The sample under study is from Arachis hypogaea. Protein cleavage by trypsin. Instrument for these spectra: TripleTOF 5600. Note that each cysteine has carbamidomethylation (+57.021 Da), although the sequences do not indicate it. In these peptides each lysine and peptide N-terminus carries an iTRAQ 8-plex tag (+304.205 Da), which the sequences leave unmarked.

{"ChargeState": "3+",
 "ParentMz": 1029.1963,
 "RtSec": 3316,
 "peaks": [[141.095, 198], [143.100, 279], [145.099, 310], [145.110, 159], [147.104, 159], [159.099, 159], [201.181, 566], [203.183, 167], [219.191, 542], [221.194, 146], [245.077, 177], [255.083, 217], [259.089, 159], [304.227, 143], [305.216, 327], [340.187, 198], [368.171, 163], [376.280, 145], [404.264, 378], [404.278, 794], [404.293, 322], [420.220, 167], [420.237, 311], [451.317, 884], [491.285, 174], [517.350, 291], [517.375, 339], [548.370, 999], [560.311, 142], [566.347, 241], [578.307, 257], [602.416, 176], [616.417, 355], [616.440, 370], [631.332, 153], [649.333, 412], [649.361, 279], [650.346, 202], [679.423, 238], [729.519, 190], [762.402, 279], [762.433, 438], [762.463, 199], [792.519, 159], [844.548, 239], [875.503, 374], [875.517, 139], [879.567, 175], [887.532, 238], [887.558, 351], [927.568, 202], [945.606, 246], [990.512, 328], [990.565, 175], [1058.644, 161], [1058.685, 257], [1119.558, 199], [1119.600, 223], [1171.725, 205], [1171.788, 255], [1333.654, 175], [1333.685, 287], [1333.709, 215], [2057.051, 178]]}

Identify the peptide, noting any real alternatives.
DASALLDEVDMLQEENESILDK
Reliability: high
Alternative assignments: none

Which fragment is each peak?
305.216 = tag ion | 420.237 = b(1) | 451.317 = y(1) | 491.285 = b(2) | 566.347 = y(2) | 578.307 = b(3) | 631.332 = b(4)-H2O | 679.423 = y(3) | 762.433 = b(5) | 792.519 = y(4) | 875.517 = b(6) | 990.565 = y(6)-H2O | 1119.600 = b(8) | 1333.685 = b(10)
Apparently also in the isolation window: VIVLDTLLPEIPK/2 at m/z 1029.66, with 548.370 = y(2) | 616.440 = b(3) | 729.519 = b(4) | 844.548 = b(5) | 887.558 = y(5) | 1058.685 = b(7)